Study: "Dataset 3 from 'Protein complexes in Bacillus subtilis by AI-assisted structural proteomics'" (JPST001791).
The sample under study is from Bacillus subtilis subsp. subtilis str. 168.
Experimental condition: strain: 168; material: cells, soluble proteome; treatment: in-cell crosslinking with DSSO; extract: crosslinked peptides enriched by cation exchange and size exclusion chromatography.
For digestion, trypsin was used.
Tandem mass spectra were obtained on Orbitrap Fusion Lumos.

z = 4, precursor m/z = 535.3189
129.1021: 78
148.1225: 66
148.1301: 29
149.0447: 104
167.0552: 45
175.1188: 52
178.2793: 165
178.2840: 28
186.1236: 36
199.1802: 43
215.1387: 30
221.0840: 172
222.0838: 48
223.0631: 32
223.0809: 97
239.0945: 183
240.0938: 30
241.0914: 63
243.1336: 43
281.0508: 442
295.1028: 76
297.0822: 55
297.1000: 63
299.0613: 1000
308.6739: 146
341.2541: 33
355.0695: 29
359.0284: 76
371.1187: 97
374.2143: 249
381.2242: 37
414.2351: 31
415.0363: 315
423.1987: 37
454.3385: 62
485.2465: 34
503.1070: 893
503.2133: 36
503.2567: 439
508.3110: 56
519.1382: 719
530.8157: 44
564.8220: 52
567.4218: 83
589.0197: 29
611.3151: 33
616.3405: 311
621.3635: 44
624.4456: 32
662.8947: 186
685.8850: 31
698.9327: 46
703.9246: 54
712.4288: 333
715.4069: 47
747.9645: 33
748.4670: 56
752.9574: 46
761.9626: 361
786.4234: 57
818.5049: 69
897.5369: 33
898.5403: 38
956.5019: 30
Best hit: KVLLLGSGELGKEVVIEAQR (firm, 99%)
Mods: none
Elemental formula: C95H168N26O29
Mass error: -0.3 ppm
Share of listed intensity explained: 34%
Cleavages seen: 13 of 19
Protein: Formate-dependent phosphoribosylglycinamide formyltransferase (purT, P39771)
Protein's organism: Bacillus subtilis
Measured neutral mass: 2137.246 Da
Residues the ladder does not order: K1-L3, S7-G8, G11-E13, A18-Q19
Fragment matches:
y1	175.1188
y3	374.2143
y4	503.2567
y5	616.3405
y5 2+	308.6739
y6	715.4069
y10 2+	564.8220
y11 2+	621.3635
y12 2+	685.8850
y15 2+	786.4234
b3	341.2541
b4	454.3385
b5	567.4218
b6	624.4456
b9	897.5369
b13 2+	662.8947
b14 2+	712.4288
b15 2+	761.9626
b15 3+	508.3110
b16 2+	818.5049
b17 3+	589.0197
y4-H2O	485.2465
b15-H2O 2+	752.9574
precursor-H2O 4+	530.8157
GKEV internal	414.2351